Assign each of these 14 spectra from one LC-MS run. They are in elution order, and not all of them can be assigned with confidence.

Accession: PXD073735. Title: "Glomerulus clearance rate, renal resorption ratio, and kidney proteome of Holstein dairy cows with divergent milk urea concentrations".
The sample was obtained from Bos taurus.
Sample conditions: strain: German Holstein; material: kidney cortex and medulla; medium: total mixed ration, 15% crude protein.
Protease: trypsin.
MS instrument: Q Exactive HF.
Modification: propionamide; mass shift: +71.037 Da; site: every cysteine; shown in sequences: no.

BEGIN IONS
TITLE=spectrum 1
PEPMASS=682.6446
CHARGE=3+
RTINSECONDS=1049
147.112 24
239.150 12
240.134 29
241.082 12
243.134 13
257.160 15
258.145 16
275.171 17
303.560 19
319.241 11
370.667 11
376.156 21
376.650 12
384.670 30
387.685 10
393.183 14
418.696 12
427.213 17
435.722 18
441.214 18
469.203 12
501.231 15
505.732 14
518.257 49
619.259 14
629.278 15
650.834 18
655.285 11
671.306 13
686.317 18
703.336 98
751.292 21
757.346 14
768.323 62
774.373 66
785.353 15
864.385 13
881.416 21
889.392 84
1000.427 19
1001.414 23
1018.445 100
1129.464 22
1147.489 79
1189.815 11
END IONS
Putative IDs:
  QKNN[+0.9840]GQNLEEDAGQNEQK via the M+1 peak (0.80)
  QKN[+0.9840]NGQNLEEDAGQNEQK via the M+1 peak (0.10)
Protein match: GrpE protein homolog 1, mitochondrial (GRPEL1, Q3SZC1)
Peak annotations under the best match: [(147.112, "y1"), (275.171, "y2"), (518.257, "y4"), (703.336, "y6"), (774.373, "y7"), (387.685, "y7^2+"), (889.392, "y8"), (1018.445, "y9"), (1147.489, "y10"), (257.160, "b2"), (671.306, "b6"), (785.353, "b7"), (393.183, "b7^2+"), (258.145, "y2-17"), (501.231, "y4-17"), (686.317, "y6-17"), (757.346, "y7-17"), (1000.427, "y9-18"), (1001.414, "y9-17"), (1129.464, "y10-18"), (239.150, "b2-18"), (240.134, "b2-17"), (469.203, "b4-17"), (768.323, "b7-17"), (384.670, "b7-17^2+"), (881.416, "b8-17"), (441.214, "b8-17^2+"), (505.732, "b9-17^2+"), (243.134, "int(LE)")]

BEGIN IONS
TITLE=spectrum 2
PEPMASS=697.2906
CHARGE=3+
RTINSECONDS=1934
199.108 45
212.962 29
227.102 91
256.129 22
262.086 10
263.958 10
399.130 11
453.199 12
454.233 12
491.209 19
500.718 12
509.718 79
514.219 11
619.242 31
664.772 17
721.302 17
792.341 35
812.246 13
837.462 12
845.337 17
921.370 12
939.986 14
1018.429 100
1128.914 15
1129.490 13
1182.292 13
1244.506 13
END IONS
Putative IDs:
  SCVEEPEPEPEATEGDGDK via the M+1 peak (0.90)
Calculated mass: 2087.8477 Da
Explained intensity: 72%
Protein match: Hepatoma-derived growth factor (HDGF, Q9XSK7)
Peak annotations: [(491.209, "y5"), (721.302, "y7"), (792.341, "y8"), (921.370, "y9"), (1018.429, "y10"), (509.718, "y10^2+"), (1244.506, "y12"), (262.086, "b2"), (619.242, "b5"), (845.337, "b7"), (500.718, "y10-18^2+"), (199.108, "int(EP-28)"), (227.102, "int(EP)"), (453.199, "int(EPEP)")]

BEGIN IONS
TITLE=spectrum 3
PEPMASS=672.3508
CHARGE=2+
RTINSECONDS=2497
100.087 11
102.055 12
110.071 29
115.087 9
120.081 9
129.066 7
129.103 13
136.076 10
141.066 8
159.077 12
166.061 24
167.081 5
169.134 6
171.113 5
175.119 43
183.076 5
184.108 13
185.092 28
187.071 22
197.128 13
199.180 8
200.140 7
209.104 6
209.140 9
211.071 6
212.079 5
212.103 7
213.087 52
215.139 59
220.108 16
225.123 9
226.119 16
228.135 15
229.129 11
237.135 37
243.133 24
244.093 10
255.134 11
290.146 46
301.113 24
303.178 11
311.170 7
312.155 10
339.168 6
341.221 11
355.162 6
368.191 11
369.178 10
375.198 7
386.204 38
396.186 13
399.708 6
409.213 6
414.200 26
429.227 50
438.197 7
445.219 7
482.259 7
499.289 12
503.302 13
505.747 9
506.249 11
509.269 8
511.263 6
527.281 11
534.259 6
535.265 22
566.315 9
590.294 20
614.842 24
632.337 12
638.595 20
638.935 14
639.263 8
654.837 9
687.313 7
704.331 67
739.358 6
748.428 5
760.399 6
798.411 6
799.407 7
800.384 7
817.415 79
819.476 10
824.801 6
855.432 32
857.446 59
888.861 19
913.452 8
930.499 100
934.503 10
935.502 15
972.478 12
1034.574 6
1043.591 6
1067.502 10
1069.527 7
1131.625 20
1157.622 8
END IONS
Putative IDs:
  GEGGILINSQGE[+14.0157]R (0.85)
  something else (0.15)
Calculated mass: 1342.6841 Da
Mass error: +2.2 ppm
Explained intensity: 35%
Protein match: Succinate dehydrogenase [ubiquinone] flavoprotein subunit, mitochondrial (SDHA, P31039)
Peak annotations: [(175.119, "y1"), (375.198, "y3"), (590.294, "y5"), (704.331, "y6"), (817.415, "y7"), (409.213, "y7^2+"), (930.499, "y8"), (1043.591, "y9"), (1157.622, "y11"), (187.071, "b2"), (244.093, "b3"), (301.113, "b4"), (414.200, "b5"), (527.281, "b6"), (799.407, "y7-18"), (800.384, "y7-17"), (396.186, "b5-18"), (509.269, "b6-18"), (159.077, "a2"), (386.204, "a5"), (499.289, "a6"), (228.135, "int(GGI)"), (341.221, "int(LIN)"), (102.055, "imm E")]

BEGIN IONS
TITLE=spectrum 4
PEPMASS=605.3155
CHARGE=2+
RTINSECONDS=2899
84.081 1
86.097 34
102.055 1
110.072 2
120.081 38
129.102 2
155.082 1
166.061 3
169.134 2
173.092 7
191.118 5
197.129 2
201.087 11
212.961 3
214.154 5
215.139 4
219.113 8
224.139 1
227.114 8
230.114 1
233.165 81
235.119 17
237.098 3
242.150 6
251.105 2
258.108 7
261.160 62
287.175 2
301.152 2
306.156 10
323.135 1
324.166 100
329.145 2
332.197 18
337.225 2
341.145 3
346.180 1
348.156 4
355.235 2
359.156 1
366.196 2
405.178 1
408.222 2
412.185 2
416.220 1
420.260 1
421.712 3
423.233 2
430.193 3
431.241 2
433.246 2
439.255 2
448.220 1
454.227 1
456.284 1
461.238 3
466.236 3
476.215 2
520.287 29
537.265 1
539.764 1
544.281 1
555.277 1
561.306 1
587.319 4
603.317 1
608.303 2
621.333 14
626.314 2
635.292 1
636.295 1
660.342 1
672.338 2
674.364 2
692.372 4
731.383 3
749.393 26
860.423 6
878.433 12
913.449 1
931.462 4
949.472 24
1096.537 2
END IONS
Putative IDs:
  LFAEGATPVPHA (0.99)
Calculated mass: 1208.6190 Da
Mass error: -2.1 ppm
Explained intensity: 87%
Protein match: Nicotinate-nucleotide pyrophosphorylase [carboxylating] (QPRT, Q3T063)
Peak annotations: [(227.114, "y2"), (324.166, "y3"), (423.233, "y4"), (520.287, "y5"), (621.333, "y6"), (692.372, "y7"), (749.393, "y8"), (878.433, "y9"), (949.472, "y10"), (1096.537, "y11"), (261.160, "b2"), (332.197, "b3"), (461.238, "b4"), (306.156, "y3-18"), (674.364, "y7-18"), (731.383, "y8-18"), (366.196, "y8-18^2+"), (860.423, "y9-18"), (931.462, "y10-18"), (466.236, "y10-18^2+"), (539.764, "y11-18^2+"), (672.338, "b7-18"), (233.165, "a2"), (433.246, "a4"), (155.082, "int(AT-18)"), (169.134, "int(PV-28)"), (173.092, "int(AT)"), (191.118, "int(FA-28)"), (197.129, "int(PV)"), (201.087, "int(AE)"), (219.113, "int(FA)"), (230.114, "int(GAT)"), (235.119, "int(PH)"), (258.108, "int(AEG)"), (329.145, "int(AEGA)"), (348.156, "int(FAE)"), (359.156, "int(EGAT)"), (405.178, "int(FAEG)"), (431.241, "int(PVPH)"), (86.097, "imm L/I"), (102.055, "imm E"), (110.072, "imm H"), (120.081, "imm F")]

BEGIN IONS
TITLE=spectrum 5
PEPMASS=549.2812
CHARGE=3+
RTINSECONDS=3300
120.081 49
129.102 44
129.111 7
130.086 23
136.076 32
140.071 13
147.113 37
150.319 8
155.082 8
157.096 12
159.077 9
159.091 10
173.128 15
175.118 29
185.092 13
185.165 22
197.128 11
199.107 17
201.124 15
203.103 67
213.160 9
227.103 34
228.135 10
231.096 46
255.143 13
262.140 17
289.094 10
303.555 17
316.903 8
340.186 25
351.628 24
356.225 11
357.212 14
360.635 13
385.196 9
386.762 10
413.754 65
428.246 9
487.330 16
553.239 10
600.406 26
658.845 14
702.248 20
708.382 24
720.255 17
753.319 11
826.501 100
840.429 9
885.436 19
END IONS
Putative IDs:
  TENCNSVPELIQVK via the M+1 peak (0.90)
Calculated mass: 1643.8189 Da
Explained intensity: 55%
Protein match: Neutral amino acid transporter B(0) (SLC1A5, Q95JC7)
Peak annotations: [(147.113, "y1"), (600.406, "y5"), (826.501, "y7"), (413.754, "y7^2+"), (231.096, "b2"), (720.255, "b6"), (129.102, "y1-18"), (130.086, "y1-17"), (357.212, "y3-17"), (356.225, "y6-18^2+"), (702.248, "b6-18"), (203.103, "a2"), (197.128, "int(VP)"), (199.107, "int(PE-28)"), (227.103, "int(PE)"), (228.135, "int(QV)"), (289.094, "int(NC)"), (340.186, "int(PEL)")]

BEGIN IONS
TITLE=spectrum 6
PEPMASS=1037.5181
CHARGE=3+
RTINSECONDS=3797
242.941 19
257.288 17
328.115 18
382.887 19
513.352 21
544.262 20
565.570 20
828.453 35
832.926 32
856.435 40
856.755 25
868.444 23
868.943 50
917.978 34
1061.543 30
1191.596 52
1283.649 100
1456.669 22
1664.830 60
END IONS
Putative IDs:
  VVETDPSPYCIVAPDTVIHCEGEPIKR via the M+1 peak (0.90)
Calculated mass: 3108.5260 Da
Explained intensity: 72%
Protein match: Transitional endoplasmic reticulum ATPase (VCP, Q3ZBT1)
Peak annotations: [(513.352, "y4"), (828.453, "y7"), (1664.830, "y14"), (832.926, "y14^2+"), (868.444, "y15^2+"), (917.978, "y16^2+"), (1061.543, "y18^2+"), (1191.596, "y20^2+"), (1283.649, "y22^2+"), (544.262, "b5"), (868.943, "y15^2+ 13C")]

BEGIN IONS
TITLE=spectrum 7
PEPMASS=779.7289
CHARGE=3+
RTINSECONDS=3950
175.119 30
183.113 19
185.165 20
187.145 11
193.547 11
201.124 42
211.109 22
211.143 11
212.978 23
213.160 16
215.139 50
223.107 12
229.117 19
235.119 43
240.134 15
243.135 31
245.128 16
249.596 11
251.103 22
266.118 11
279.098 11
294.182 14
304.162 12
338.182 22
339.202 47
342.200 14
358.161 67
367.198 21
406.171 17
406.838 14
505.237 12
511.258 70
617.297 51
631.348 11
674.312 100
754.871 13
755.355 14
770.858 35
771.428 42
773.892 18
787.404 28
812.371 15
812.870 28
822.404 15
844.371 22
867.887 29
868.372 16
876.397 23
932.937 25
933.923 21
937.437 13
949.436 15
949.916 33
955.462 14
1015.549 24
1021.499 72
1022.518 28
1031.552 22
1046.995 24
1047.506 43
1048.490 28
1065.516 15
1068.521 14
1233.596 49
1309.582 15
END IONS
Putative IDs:
  EVGVNYQVTIPDPHLPGSEER via the M+1 peak (0.85)
  something else (0.15)
Calculated mass: 2335.1444 Da
Explained intensity: 33%
Peak annotations: [(175.119, "y1"), (304.162, "y2"), (674.312, "y6"), (787.404, "y7"), (1021.499, "y9"), (511.258, "y9^2+"), (1233.596, "y11"), (617.297, "y11^2+"), (773.892, "y14^2+"), (229.117, "b2"), (211.109, "b2-18"), (367.198, "b4-18"), (201.124, "a2"), (406.171, "int(NYQ)")]

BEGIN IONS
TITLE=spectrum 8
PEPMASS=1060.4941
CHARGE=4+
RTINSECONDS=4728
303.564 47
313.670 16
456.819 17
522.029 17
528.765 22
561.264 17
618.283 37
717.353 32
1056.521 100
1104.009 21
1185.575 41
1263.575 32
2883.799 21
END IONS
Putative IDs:
  EPAPPSLESQPPRDQDSEVFCDSVEQLEPELVGEEQR via the M+2 peak (0.55)
  something else (0.45)
Peak annotations: [(561.264, "y4"), (618.283, "y5"), (717.353, "y6"), (1056.521, "y9"), (528.765, "y9^2+"), (1185.575, "y10"), (1104.009, "b20^2+")]

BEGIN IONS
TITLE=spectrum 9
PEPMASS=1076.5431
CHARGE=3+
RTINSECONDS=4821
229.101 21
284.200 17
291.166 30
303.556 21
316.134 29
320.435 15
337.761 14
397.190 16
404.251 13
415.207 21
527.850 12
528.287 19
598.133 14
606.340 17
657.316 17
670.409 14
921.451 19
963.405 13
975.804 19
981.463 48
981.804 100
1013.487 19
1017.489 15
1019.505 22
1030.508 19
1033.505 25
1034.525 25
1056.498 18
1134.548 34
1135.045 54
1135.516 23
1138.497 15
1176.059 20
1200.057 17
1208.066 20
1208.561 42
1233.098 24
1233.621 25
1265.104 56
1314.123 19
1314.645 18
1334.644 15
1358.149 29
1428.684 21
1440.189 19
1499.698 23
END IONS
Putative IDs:
  LGIPMSVLM[+15.9949]GAN[+0.9840]IANEVADEKFCETTIGSK via the M+1 peak (0.50)
  LGIPMSVLM[+15.9949]GANIAN[+0.9840]EVADEKFCETTIGSK via the M+1 peak (0.15)
  LGIPM[+15.9949]SVLMGANIANEVADEKFCETTIGSK via the M+2 peak (0.10)
  LGIPMSVLM[+15.9949]GANIANEVADEKFCETTIGSK via the M+2 peak (0.10)
Protein match: Glycerol-3-phosphate dehydrogenase [NAD(+)], cytoplasmic (GPD1, Q5EA88)
Peak annotations under the best match: [(291.166, "y3"), (404.251, "y4"), (606.340, "y6"), (1056.498, "y9"), (657.316, "y11^2+"), (1428.684, "y12"), (1499.698, "y13"), (921.451, "y16^2+"), (1013.487, "y18^2+"), (1135.045, "y21^2+"), (1208.561, "y22^2+"), (1265.104, "y23^2+"), (1314.645, "y24^2+"), (1358.149, "y25^2+"), (981.804, "y27^3+"), (284.200, "b3"), (1200.057, "y22-17^2+"), (1233.098, "y23-64^2+"), (316.134, "int(PMS)"), (528.287, "int(PMSVL)")]

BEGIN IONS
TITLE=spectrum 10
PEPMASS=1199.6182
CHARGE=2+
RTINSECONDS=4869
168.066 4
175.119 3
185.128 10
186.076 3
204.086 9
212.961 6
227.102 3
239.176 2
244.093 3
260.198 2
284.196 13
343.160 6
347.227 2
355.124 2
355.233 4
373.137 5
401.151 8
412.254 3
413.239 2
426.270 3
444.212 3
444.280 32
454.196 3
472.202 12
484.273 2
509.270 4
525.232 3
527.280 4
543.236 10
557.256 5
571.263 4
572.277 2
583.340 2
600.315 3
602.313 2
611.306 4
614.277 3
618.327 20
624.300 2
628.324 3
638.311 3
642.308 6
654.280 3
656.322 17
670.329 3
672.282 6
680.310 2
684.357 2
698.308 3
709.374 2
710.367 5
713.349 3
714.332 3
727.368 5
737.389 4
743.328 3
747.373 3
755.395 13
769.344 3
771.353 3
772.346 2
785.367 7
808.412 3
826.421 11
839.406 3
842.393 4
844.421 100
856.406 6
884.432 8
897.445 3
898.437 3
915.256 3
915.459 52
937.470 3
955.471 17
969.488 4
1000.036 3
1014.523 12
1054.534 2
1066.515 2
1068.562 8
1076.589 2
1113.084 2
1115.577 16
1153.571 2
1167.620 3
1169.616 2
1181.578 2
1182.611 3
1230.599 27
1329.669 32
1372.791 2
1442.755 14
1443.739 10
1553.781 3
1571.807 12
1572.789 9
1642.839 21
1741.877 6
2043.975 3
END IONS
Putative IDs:
  AIVAGDEVAEIVDTVAPECPSLK via the M+1 peak (0.99)
Calculated mass: 2396.2145 Da
Explained intensity: 69%
Peak annotations: [(260.198, "y2"), (347.227, "y3"), (444.280, "y4"), (618.327, "y5"), (747.373, "y6"), (844.421, "y7"), (915.459, "y8"), (1014.523, "y9"), (1115.577, "y10"), (1230.599, "y11"), (1329.669, "y12"), (1442.755, "y13"), (1571.807, "y14"), (1642.839, "y15"), (185.128, "b2"), (284.196, "b3"), (355.233, "b4"), (412.254, "b5"), (527.280, "b6"), (656.322, "b7"), (755.395, "b8"), (826.421, "b9"), (955.471, "b10"), (1068.562, "b11"), (1167.620, "b12"), (426.270, "y4-18"), (600.315, "y5-18"), (897.445, "y8-18"), (898.437, "y8-17"), (509.270, "b6-18"), (638.311, "b7-18"), (737.389, "b8-18"), (808.412, "b9-18"), (937.470, "b10-18"), (628.324, "a7"), (227.102, "int(PE)"), (244.093, "int(AGD)"), (343.160, "int(VAGD)"), (373.137, "int(AGDE)"), (401.151, "int(PEC)"), (413.239, "int(VAEI)")]

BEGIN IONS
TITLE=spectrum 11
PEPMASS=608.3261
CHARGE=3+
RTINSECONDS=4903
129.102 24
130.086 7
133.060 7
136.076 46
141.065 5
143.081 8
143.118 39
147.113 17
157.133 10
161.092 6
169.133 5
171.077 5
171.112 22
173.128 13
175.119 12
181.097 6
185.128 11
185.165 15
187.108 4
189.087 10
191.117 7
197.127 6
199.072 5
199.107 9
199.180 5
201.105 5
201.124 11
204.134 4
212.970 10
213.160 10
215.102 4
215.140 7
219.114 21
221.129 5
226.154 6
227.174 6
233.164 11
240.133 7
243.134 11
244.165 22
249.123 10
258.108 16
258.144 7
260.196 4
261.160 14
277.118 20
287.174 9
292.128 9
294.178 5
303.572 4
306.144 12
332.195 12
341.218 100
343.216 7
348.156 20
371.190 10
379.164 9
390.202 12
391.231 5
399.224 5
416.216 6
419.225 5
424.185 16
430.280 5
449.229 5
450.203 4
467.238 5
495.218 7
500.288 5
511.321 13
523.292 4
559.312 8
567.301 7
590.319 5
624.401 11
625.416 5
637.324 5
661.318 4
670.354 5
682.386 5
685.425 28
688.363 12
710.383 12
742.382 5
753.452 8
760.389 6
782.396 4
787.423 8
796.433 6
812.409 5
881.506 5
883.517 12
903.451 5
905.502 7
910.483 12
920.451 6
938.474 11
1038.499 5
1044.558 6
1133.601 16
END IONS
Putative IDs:
  STSILEFYQELGLPPK via the M+1 peak (0.99)
Calculated mass: 1820.9560 Da
Explained intensity: 34%
Protein match: Large ribosomal subunit protein uL3m (MRPL3, Q3ZBX6)
Peak annotations: [(147.113, "y1"), (244.165, "y2"), (341.218, "y3"), (171.112, "y3^2+"), (511.321, "y5"), (624.401, "y6"), (753.452, "y7"), (881.506, "y8"), (1044.558, "y9"), (189.087, "b2"), (129.102, "y1-18"), (130.086, "y1-17"), (226.154, "y2-18"), (171.077, "b2-18"), (258.108, "b3-18"), (371.190, "b4-18"), (760.389, "b7-18"), (161.092, "a2"), (390.202, "int(LEF)"), (136.076, "imm Y")]

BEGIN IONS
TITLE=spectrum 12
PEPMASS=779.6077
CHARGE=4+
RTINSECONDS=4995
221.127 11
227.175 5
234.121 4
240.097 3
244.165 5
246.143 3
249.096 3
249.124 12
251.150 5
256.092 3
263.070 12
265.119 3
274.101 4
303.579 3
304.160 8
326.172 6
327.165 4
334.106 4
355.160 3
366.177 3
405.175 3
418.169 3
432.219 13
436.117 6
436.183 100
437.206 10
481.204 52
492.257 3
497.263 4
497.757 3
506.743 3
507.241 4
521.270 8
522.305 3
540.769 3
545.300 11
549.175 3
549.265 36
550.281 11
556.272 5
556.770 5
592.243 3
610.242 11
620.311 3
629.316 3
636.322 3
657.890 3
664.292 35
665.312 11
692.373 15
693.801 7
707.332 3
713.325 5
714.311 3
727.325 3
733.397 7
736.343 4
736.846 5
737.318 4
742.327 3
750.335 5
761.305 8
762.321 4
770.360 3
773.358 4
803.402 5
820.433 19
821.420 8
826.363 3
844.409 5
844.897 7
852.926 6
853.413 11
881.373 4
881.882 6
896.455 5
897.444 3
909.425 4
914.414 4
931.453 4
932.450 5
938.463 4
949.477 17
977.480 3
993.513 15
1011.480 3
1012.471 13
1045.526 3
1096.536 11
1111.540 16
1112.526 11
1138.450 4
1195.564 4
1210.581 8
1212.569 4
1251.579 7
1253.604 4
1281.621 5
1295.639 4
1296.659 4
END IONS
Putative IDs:
  FTLDCTHPVEDGIM[+15.9949]DAANFEQFLQER via the M+2 peak (0.99)
Calculated mass: 3112.3906 Da
Explained intensity: 23%
Protein match: Large ribosomal subunit protein eL22 (RPL22, A0AAA9SFF8)
Peak annotations: [(304.160, "y2"), (432.219, "y3"), (545.300, "y4"), (692.373, "y5"), (820.433, "y6"), (949.477, "y7"), (1096.536, "y8"), (1210.581, "y9"), (1281.621, "y10"), (249.124, "b2"), (693.801, "b12^2+"), (750.335, "b13^2+"), (881.373, "b15^2+"), (803.402, "y6-17"), (931.453, "y7-18"), (932.450, "y7-17"), (221.127, "a2"), (326.172, "int(PVE)"), (334.106, "int(M[+15.9949]DA)"), (405.175, "int(FEQ)"), (881.882, "b15^2+ 13C")]

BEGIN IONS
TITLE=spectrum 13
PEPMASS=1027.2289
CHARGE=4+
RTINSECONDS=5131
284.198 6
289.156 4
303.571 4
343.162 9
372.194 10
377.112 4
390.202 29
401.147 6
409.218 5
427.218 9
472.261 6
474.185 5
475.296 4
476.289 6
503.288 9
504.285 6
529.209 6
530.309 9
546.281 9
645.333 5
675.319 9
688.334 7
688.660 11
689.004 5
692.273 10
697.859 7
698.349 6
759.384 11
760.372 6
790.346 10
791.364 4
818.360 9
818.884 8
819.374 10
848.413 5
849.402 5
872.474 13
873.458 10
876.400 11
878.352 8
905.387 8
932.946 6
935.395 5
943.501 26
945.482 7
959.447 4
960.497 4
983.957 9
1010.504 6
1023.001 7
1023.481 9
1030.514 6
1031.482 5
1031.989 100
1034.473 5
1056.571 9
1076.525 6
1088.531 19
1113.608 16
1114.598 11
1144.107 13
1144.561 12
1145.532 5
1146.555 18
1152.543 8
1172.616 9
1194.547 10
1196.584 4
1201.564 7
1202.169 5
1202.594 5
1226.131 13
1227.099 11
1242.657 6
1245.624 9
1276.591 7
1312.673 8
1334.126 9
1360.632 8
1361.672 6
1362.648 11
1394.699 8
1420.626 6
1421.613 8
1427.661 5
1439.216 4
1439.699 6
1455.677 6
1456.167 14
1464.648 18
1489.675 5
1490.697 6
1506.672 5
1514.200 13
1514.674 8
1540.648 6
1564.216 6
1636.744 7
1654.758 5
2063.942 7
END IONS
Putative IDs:
  ELFLPECQYWGSEFQLPTLDFEDVLKDDEHAYR via the M+2 peak (0.98)
Calculated mass: 4102.8935 Da
Explained intensity: 46%
Protein match: gamma-butyrobetaine dioxygenase (BBOX1, F1N4U6)
Peak annotations: [(409.218, "y3"), (546.281, "y4"), (675.319, "y5"), (790.346, "y6"), (905.387, "y7"), (1146.555, "y9"), (1245.624, "y10"), (1360.632, "y11"), (1489.675, "y12"), (1636.744, "y13"), (818.884, "y13^2+"), (876.400, "y14^2+"), (932.946, "y15^2+"), (1031.989, "y17^2+"), (688.334, "y17^3+"), (1088.531, "y18^2+"), (1152.543, "y19^2+"), (1334.126, "y22^2+"), (1362.648, "y23^2+"), (1455.677, "y24^2+"), (390.202, "b3"), (503.288, "b4"), (1031.482, "b8"), (1194.547, "b9"), (1023.001, "y17-18^2+"), (1023.481, "y17-17^2+"), (372.194, "b3-18"), (1420.626, "b11-17"), (1506.672, "b12-18"), (401.147, "int(PEC)"), (427.218, "int(PTLD)"), (529.209, "int(PECQ)"), (692.273, "int(PECQY)"), (878.352, "int(PECQYW)"), (1456.167, "y24^2+ 13C")]

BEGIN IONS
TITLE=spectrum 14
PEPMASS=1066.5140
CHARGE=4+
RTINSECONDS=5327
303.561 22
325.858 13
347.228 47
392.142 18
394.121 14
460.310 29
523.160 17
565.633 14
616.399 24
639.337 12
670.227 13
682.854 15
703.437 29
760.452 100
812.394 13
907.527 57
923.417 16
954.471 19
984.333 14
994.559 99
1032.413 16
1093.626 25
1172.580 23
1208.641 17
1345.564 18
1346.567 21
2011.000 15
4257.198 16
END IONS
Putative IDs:
  LAEETLDSLAEFFEDLADKPYTFEDYDVSFGSGVLTVK via the M+2 peak (0.90)
Calculated mass: 4260.0202 Da
Explained intensity: 70%
Protein match: Frataxin, mitochondrial (FXN, Q05B87)
Peak annotations: [(347.228, "y3"), (460.310, "y4"), (616.399, "y6"), (703.437, "y7"), (760.452, "y8"), (907.527, "y9"), (994.559, "y10"), (1093.626, "y11"), (1208.641, "y12"), (1172.580, "b11"), (639.337, "b6-18"), (954.471, "b9-18"), (392.142, "int(FED)"), (394.121, "int(DYD)")]